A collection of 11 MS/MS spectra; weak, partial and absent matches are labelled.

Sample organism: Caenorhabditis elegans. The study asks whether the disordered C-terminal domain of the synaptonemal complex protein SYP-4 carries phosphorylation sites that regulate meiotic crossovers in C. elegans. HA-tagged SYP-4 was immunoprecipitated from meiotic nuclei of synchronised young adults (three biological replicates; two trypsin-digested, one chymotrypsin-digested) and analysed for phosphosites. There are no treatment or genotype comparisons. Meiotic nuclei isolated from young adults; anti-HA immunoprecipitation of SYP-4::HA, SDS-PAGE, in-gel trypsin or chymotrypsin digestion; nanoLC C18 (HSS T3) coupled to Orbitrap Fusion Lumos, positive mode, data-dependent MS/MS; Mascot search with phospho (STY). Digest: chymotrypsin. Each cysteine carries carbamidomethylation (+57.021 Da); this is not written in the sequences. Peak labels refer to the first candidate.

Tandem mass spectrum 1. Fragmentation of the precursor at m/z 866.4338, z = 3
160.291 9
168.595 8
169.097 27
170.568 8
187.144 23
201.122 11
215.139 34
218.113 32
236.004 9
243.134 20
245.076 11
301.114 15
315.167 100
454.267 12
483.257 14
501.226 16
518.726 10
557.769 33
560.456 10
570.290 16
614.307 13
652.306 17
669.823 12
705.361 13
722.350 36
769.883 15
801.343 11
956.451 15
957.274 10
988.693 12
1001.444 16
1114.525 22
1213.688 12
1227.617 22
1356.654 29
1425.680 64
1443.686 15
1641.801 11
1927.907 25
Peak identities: {"y2": 218.113, "y3": 315.167, "b2": 215.139, "b6": 652.306, "b9": 1001.444, "b9++": 501.226, "b10": 1114.525, "b10++": 557.769, "b11": 1227.617, "b11++": 614.307, "b12": 1356.654, "b13": 1443.686, "b13++": 722.350, "b18": 1927.907, "b12-H2O++": 669.823, "b13-H2O": 1425.680, "b14-H2O++": 769.883, "a2": 187.144, "internal PA": 169.097, "internal SI": 201.122, "internal IE": 243.134, "internal DGQ": 301.114, "internal PHDIIE": 705.361}
Plausible peptides:
  TIDGQHPHDIIESIANGEIEIPAQ (confidence 90%)
Matched intensity: 77%; Residues the ladder does not order: T1-I2, D3-H6, P7-D9, I14-E18, I19-I21, A23-Q24

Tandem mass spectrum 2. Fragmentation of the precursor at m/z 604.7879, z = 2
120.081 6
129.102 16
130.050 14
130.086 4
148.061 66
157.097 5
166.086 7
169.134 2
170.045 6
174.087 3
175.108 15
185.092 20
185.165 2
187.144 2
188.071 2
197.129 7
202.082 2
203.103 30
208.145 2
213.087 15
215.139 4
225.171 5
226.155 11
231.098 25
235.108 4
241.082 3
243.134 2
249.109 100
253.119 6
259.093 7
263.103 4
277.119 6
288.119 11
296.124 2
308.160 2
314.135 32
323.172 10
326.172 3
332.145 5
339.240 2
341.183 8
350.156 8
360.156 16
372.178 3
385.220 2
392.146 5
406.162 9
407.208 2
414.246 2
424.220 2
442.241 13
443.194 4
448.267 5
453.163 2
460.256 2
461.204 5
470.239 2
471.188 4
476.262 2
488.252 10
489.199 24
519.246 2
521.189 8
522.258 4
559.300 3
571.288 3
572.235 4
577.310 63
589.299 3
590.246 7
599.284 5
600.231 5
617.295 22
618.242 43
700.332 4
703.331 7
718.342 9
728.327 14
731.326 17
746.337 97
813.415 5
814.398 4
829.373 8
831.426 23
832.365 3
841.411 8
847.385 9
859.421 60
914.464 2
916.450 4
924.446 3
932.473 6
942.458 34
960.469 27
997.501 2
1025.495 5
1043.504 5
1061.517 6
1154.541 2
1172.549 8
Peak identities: {"y1": 148.061, "y2": 249.109, "y3": 350.156, "b2": 226.155, "b3": 341.183, "b4": 488.252, "b5": 617.295, "b6": 746.337, "b7": 859.421, "b8": 960.469, "b9": 1061.517, "y1-H2O": 130.050, "y2-H2O": 231.098, "y3-H2O": 332.145, "b2-H2O": 208.145, "b3-H2O": 323.172, "b4-H2O": 470.239, "b5-H2O": 599.284, "b6-H2O": 728.327, "b7-H2O": 841.411, "b8-H2O": 942.458, "b9-H2O": 1043.504, "b9-H2O++": 522.258, "a4": 460.256, "a5": 589.299, "a6": 718.342, "a7": 831.426, "a8": 932.473, "internal TT-CO": 175.108, "internal PD-CO": 185.092, "internal IT-CO": 187.144, "internal IT-H2O": 197.129, "internal TT": 203.103, "internal PD": 213.087, "internal IT": 215.139, "internal DF-CO": 235.108, "internal EE-H2O": 241.082, "internal EI": 243.134, "internal EE": 259.093, "internal DF": 263.103, "internal FE": 277.119, "internal PDF": 360.156, "internal EEI": 372.178, "internal DFE": 392.146, "internal FEE": 406.162, "internal PDFE": 489.199, "internal FEEI": 519.246, "internal DFEE": 521.189, "internal PDFEE": 618.242, "internal PDFEEI": 731.326, "immonium F": 120.081}
Plausible peptides:
  KPDFEEITTE (confidence 99%)
Matched intensity: 73%; Residues the ladder does not order: K1-P2

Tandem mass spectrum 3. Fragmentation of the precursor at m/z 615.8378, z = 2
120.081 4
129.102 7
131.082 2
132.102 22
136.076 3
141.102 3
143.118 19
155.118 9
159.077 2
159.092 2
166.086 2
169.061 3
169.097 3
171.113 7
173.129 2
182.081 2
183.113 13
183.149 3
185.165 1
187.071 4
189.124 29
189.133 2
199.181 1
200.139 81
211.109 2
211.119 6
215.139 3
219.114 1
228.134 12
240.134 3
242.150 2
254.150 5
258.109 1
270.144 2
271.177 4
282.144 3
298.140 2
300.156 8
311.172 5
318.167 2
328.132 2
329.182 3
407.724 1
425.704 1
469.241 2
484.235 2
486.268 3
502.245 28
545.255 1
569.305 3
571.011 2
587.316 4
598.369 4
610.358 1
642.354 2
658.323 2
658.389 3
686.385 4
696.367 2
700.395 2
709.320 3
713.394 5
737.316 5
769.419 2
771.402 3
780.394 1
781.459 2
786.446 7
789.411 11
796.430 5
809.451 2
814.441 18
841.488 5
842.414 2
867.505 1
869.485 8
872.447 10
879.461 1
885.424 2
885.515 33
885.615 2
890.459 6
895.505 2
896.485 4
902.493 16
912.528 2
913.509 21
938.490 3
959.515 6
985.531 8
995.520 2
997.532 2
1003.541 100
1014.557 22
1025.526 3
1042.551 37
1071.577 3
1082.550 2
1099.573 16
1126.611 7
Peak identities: {"y1": 132.102, "y2": 189.124, "y3": 318.167, "y7": 789.411, "y8": 902.493, "y9": 1003.541, "b2": 228.134, "b3": 329.182, "b5": 598.369, "b6": 713.394, "b7": 814.441, "b7++": 407.724, "b8": 913.509, "b9": 1042.551, "b10": 1099.573, "y2-H2O": 171.113, "y3-H2O": 300.156, "y7-H2O": 771.402, "y9-H2O": 985.531, "b2-NH3": 211.109, "b3-H2O": 311.172, "b6-NH3": 696.367, "b7-H2O": 796.430, "b8-H2O": 895.505, "b8-NH3": 896.485, "b9-NH3": 1025.526, "b10-NH3": 1082.550, "a2": 200.139, "a7": 786.446, "a8": 885.515, "a9": 1014.557, "a10": 1071.577, "internal EG-CO": 159.077, "internal EG-H2O": 169.061, "internal EG": 187.071, "internal IT": 215.139, "internal TLRD": 486.268}
Plausible peptides:
  NITLRDTVEGL (confidence 99%)
Matched intensity: 68%; Residues the ladder does not order: N1-I2

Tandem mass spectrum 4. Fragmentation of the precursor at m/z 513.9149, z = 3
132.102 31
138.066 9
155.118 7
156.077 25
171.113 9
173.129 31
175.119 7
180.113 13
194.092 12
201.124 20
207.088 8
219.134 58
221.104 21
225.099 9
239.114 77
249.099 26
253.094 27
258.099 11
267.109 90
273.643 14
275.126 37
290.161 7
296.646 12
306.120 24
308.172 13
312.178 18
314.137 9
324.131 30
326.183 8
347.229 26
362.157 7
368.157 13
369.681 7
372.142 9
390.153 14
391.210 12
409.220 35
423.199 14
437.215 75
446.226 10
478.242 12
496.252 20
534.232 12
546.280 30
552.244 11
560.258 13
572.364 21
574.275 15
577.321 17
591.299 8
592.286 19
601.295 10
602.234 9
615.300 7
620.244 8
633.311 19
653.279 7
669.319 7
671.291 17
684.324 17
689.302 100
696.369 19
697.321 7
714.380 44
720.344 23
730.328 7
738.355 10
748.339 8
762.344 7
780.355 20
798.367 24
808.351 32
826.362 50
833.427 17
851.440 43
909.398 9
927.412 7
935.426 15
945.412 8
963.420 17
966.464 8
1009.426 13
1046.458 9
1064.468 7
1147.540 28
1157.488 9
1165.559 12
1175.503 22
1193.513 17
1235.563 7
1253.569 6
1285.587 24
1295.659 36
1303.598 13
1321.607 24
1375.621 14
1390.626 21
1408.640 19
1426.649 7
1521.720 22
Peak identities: {"y1": 132.102, "y2": 219.134, "y3": 347.229, "y5": 577.321, "y6": 714.380, "y7": 851.440, "y8": 966.464, "b2": 267.109, "b3": 324.131, "b4": 437.215, "b5": 574.275, "b6": 689.302, "b7": 826.362, "b8": 963.420, "b9": 1064.468, "b10": 1193.513, "b11": 1321.607, "b12": 1408.640, "y2-H2O": 201.124, "y6-H2O": 696.369, "y7-H2O": 833.427, "b2-H2O": 249.099, "b3-H2O": 306.120, "b6-H2O": 671.291, "b7-H2O": 808.351, "b8-H2O": 945.412, "b9-H2O": 1046.458, "b10-H2O": 1175.503, "b11-H2O": 1303.598, "b12-H2O": 1390.626, "a2": 239.114, "a4": 409.220, "a5": 546.280, "a7": 798.367, "a8": 935.426, "internal GL": 171.113, "internal HN(+0.98)-CO": 225.099, "internal HN(+0.98)": 253.094, "internal HH": 275.126, "internal GLH": 308.172, "internal HTE": 368.157, "internal HN(+0.98)H": 390.153, "internal GLHN(+0.98)": 423.199, "internal TEKS": 446.226, "internal HTEK": 496.252}
Plausible peptides:
  HEGLHN(+0.98)HHTEKSL (confidence 99%)
Matched intensity: 64%; Residues the ladder does not order: H1-E2

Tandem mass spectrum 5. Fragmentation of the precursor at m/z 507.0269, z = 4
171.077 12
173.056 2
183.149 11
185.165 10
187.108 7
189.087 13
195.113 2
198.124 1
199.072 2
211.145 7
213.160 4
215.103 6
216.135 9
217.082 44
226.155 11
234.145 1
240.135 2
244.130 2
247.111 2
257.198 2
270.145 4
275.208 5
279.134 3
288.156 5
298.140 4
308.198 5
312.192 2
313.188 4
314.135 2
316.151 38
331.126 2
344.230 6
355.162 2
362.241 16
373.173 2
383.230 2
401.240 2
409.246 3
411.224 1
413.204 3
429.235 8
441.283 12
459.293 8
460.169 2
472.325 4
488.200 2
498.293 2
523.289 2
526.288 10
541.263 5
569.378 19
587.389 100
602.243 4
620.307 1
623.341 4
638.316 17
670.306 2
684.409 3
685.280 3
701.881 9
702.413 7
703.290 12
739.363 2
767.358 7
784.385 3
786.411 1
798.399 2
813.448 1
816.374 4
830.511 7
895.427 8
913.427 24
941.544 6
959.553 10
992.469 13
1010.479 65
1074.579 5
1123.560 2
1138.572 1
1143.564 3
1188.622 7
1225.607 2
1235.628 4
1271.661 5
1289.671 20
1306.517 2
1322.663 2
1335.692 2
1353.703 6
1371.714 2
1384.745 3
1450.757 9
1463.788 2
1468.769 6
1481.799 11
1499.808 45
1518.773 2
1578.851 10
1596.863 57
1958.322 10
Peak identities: {"y2": 275.208, "y3": 362.241, "y5": 587.389, "y6": 702.413, "y7": 830.511, "y8": 959.553, "y9": 1074.579, "y10": 1188.622, "y11": 1289.671, "y12++": 701.881, "y13": 1499.808, "y14": 1596.863, "b2": 217.082, "b3": 316.151, "b4": 429.235, "b5": 526.288, "b6": 623.341, "y2-H2O": 257.198, "y3-H2O": 344.230, "y4-H2O": 472.325, "y5-H2O": 569.378, "y6-H2O": 684.409, "y8-H2O": 941.544, "y11-H2O": 1271.661, "y12-H2O": 1384.745, "y13-H2O": 1481.799, "y14-H2O": 1578.851, "b2-H2O": 199.072, "b3-H2O": 298.140, "b4-H2O": 411.224, "a2": 189.087, "a3": 288.156, "a4": 401.240, "a5": 498.293, "internal LP-CO": 183.149, "internal VL-CO": 185.165, "internal DV-CO": 187.108, "internal PP": 195.113, "internal KS-H2O": 198.124, "internal LP": 211.145, "internal VL": 213.160, "internal DV": 215.103, "internal KS": 216.135, "internal PK": 226.155, "internal KD": 244.130, "internal LPP": 308.198, "internal PLT": 312.192, "internal PKS": 313.188, "internal TND": 331.126, "internal DEK-H2O": 355.162, "internal DEK": 373.173, "internal PPLT": 409.246, "internal PKSK": 441.283, "internal TNDE": 460.169, "internal DEKD": 488.200, "internal PPLTN": 523.289, "internal PLTND": 541.263, "internal PPLTND": 638.316, "internal PLTNDE": 670.306}
Plausible peptides:
  TDVLPPLTNDEKDPKSKK (confidence 99%)
Matched intensity: 72%; Residues the ladder does not order: T1-D2, P14-K15

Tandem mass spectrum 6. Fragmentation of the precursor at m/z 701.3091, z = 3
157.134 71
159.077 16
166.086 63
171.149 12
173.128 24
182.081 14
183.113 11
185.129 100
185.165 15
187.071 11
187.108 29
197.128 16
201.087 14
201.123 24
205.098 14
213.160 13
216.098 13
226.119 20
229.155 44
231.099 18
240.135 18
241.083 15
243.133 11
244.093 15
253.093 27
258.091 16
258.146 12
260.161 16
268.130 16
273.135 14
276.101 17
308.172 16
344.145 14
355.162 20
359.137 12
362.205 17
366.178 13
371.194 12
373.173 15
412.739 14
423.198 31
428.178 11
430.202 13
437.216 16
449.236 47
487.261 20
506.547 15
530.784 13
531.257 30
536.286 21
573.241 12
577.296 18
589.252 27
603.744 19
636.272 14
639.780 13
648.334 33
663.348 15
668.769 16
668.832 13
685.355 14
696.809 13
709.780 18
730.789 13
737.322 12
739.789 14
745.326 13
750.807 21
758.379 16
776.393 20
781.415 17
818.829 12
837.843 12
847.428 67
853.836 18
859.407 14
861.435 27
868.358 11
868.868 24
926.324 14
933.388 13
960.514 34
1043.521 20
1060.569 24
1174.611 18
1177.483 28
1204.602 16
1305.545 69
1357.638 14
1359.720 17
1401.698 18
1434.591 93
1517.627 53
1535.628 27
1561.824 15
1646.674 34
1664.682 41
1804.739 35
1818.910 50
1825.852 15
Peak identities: {"y1": 166.086, "b2": 187.108, "b3": 258.146, "b4": 373.173, "b6": 573.241, "b11": 1177.483, "b11++": 589.252, "b12": 1305.545, "b13": 1434.591, "b14": 1535.628, "b15": 1664.682, "b16++": 868.358, "b3-H2O": 240.135, "b4-H2O": 355.162, "b14-H2O": 1517.627, "b15-H2O": 1646.674, "b17-H2O": 1804.739}
Plausible peptides:
  VSADEASHHQDQETEASIF via the M+1 peak (confidence 99%)
Matched intensity: 26%; Residues the ladder does not order: V1-S2, E5-A6, S7-D11, S17-I18

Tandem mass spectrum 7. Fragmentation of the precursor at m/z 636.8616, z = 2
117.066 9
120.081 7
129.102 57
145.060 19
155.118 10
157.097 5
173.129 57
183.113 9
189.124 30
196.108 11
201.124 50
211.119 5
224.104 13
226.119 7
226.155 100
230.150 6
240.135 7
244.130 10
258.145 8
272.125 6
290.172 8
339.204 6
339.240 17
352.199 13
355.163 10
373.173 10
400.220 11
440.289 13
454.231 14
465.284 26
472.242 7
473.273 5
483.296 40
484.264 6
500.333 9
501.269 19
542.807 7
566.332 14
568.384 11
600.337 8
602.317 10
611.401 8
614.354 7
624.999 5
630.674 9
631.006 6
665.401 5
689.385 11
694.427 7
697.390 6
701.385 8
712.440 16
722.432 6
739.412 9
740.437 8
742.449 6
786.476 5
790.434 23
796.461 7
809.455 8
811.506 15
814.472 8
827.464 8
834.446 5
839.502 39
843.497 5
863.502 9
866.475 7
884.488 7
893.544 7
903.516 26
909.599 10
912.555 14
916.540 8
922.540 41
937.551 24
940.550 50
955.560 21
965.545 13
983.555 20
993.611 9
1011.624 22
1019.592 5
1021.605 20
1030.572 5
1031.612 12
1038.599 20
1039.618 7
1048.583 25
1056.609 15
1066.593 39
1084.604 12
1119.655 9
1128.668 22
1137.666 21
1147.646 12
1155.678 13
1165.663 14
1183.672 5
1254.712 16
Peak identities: {"y2": 189.124, "y3": 290.172, "y7": 689.385, "y8": 790.434, "y9": 903.516, "y10": 1031.612, "y11": 1128.668, "b2": 145.060, "b5": 483.296, "b7": 712.440, "b8": 827.464, "b9": 884.488, "b10": 983.555, "b11": 1084.604, "b11++": 542.807, "b12": 1183.672, "b3-H2O": 224.104, "b4-H2O": 352.199, "b5-H2O": 465.284, "b6-H2O": 566.332, "b7-H2O": 694.427, "b8-H2O": 809.455, "b9-H2O": 866.475, "b10-H2O": 965.545, "b11-H2O": 1066.593, "b12-H2O": 1165.663, "a2": 117.066, "a10": 955.560, "a11": 1056.609, "a12": 1155.678, "internal GVT-H2O": 240.135, "internal GVT": 258.145, "internal DGV": 272.125, "internal PKI": 339.240, "internal DGVT": 373.173, "internal KDGV": 400.220, "internal PKIT": 440.289, "internal PKITK": 568.384}
Plausible peptides:
  GSPKITKDGVTVA (confidence 99%)
Matched intensity: 38%; Residues the ladder does not order: G1-S2

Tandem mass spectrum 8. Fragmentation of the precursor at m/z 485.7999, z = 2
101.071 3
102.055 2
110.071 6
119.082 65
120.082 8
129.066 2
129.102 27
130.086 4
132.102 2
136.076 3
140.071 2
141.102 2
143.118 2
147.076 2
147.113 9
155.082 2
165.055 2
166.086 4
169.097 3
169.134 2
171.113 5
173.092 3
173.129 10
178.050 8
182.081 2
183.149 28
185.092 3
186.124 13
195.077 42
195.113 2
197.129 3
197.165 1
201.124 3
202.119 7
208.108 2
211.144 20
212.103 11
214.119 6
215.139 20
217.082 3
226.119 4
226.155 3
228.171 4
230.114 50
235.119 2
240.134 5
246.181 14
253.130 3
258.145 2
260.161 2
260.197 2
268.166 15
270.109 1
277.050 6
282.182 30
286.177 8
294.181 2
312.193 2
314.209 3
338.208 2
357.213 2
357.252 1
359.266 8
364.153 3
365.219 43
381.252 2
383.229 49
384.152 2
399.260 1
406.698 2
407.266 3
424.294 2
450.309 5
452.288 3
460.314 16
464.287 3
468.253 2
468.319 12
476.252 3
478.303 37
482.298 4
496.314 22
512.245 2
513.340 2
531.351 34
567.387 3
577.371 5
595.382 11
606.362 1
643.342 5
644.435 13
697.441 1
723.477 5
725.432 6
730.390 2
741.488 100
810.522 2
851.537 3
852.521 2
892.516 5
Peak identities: {"y1": 147.113, "y2": 246.181, "y3": 359.266, "y4": 460.314, "y5": 531.351, "y6": 644.435, "y7": 741.488, "b2": 230.114, "y1-H2O": 129.102, "y1-NH3": 130.086, "y2-H2O": 228.171, "y5-H2O": 513.340, "y6-NH3++": 314.209, "y7-H2O": 723.477, "y8-H2O": 851.537, "y8-NH3": 852.521, "b2-H2O": 212.103, "a2": 202.119, "internal IAT-H2O": 268.166, "internal PIA": 282.182, "internal IAT": 286.177, "internal PIAT": 383.229, "internal IATI": 399.260, "internal PIATI": 496.314, "internal PIATIV": 595.382, "immonium Q": 101.071}
Plausible peptides:
  TQPIATIVK (confidence 99%)
Matched intensity: 49%; Residues the ladder does not order: T1-Q2

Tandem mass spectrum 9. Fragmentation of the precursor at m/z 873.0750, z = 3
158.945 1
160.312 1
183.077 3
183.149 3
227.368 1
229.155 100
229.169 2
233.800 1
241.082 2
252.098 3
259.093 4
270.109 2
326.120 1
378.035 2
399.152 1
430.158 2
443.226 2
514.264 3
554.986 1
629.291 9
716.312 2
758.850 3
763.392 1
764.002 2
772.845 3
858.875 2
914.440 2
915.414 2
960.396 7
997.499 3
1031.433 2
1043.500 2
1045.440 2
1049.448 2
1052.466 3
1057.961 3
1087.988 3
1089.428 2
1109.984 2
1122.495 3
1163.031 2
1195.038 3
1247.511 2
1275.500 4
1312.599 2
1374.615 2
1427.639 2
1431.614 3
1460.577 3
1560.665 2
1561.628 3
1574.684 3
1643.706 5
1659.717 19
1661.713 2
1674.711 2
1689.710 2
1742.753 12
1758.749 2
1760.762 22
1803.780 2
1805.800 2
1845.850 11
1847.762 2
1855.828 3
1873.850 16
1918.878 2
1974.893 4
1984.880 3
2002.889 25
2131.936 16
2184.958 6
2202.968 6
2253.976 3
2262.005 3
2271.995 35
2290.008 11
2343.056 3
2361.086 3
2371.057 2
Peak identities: {"y2": 229.155, "y22": 2361.086, "b5": 443.226, "b6": 514.264, "b7": 629.291, "b10": 960.396, "b11": 1089.428, "b13": 1275.500, "b14": 1431.614, "b15++": 772.845, "b16": 1659.717, "b17": 1760.762, "b18": 1873.850, "b19": 2002.889, "b20": 2131.936, "b21": 2202.968, "b22": 2290.008, "b23++": 1195.038, "y22-H2O": 2343.056, "b17-H2O": 1742.753, "b18-H2O": 1855.828, "b19-H2O": 1984.880, "b20-NH3++": 1057.961, "b21-H2O": 2184.958, "b22-H2O": 2271.995, "b23-H2O": 2371.057, "a3": 229.169, "a13": 1247.511, "a18": 1845.850, "a19": 1974.893, "a22": 2262.005, "internal EE-H2O": 241.082, "internal EE": 259.093}
Plausible peptides:
  KAGGEADSEDEADRIDTIEEASVPL (confidence 99%)
Matched intensity: 77%; Residues the ladder does not order: K1-G3, G4-E5, S8-D10, A12-D13, P24-L25

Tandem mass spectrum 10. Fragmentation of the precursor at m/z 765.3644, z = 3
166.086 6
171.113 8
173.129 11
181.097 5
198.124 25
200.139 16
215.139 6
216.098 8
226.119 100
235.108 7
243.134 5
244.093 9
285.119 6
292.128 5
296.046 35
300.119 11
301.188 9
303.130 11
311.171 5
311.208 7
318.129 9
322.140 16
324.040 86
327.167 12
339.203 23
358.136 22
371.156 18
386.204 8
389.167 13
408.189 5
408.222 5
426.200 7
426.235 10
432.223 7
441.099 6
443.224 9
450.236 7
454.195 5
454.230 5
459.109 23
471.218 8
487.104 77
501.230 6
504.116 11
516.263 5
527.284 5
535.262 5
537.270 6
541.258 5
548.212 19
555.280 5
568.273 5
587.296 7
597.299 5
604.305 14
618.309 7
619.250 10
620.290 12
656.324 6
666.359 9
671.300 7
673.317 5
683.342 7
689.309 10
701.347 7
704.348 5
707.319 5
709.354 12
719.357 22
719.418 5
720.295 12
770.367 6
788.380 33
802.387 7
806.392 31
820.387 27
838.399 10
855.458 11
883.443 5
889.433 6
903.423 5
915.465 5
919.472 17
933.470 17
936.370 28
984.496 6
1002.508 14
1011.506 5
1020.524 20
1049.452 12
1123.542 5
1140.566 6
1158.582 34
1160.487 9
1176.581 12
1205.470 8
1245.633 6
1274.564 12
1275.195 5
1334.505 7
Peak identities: {"y1": 166.086, "y4": 548.212, "y5": 619.250, "y6": 720.295, "y8": 936.370, "y9": 1049.452, "y11": 1274.564, "b6": 620.290, "b7": 719.357, "b8": 806.392, "b9": 919.472, "b10": 1020.524, "b12": 1245.633, "y2-H3PO4": 235.108, "y3-H3PO4": 322.140, "y4-H3PO4": 450.236, "y8-H3PO4": 838.399, "y10-NH3": 1160.487, "y11-H3PO4": 1176.581, "b4-H2O": 386.204, "b7-H2O": 701.347, "b10-H2O": 1002.508, "internal SET-H2O": 300.119, "internal TAK": 301.188, "internal SET": 318.129, "internal TPQ": 327.167, "internal PQI": 339.203, "internal SETA": 389.167, "internal PQIS": 426.235, "internal PQISE": 555.280, "internal PQISET": 656.324}
Plausible peptides:
  TSKSSEVSITPQISETAKSS(+79.97)F (confidence 75%)
  TSKSSEVSITPQISETAKS(+79.97)SF (confidence 25%)

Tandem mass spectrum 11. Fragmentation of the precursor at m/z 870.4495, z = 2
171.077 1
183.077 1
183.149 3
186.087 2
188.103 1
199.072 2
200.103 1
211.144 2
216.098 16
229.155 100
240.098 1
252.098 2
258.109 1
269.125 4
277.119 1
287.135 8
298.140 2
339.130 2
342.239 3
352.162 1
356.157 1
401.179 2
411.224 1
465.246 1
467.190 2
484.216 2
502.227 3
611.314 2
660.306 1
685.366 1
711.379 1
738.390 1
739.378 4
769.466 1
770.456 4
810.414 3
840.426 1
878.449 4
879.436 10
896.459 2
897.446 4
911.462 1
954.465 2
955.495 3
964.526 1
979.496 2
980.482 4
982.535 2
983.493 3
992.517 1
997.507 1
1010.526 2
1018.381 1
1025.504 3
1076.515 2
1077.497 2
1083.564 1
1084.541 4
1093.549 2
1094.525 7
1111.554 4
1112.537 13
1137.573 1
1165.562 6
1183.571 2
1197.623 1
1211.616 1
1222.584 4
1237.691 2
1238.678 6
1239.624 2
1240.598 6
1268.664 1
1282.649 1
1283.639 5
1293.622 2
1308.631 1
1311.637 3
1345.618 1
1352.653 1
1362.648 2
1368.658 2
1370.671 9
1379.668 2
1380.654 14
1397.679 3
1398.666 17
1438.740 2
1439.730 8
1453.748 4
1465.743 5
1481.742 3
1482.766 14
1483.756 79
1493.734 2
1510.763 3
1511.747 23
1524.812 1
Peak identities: {"y2": 229.155, "y3": 342.239, "y11": 1238.678, "y14": 1524.812, "b2": 216.098, "b3": 287.135, "b4": 401.179, "b5": 502.227, "b9": 983.493, "b10": 1112.537, "b11": 1240.598, "b12": 1311.637, "b13": 1398.666, "b14": 1511.747, "y2-H2O": 211.144, "b2-NH3": 199.072, "b3-H2O": 269.125, "b5-H2O": 484.216, "b10-H2O": 1094.525, "b11-H2O": 1222.584, "b12-H2O": 1293.622, "b13-H2O": 1380.654, "b14-H2O": 1493.734, "a2": 188.103, "a9": 955.495, "a10": 1084.541, "a12": 1283.639, "a13": 1370.671, "a14": 1483.756, "internal NA": 186.087, "internal QA": 200.103, "internal Q(+0.98)Q": 258.109, "internal PDRLQ(+0.98)": 611.314, "internal PDRLQ(+0.98)Q": 739.378}
Plausible peptides:
  TNANTPDRLQ(+0.98)QASLPL (confidence 65%)
  TNANTPDRLQQ(+0.98)ASLPL (confidence 35%)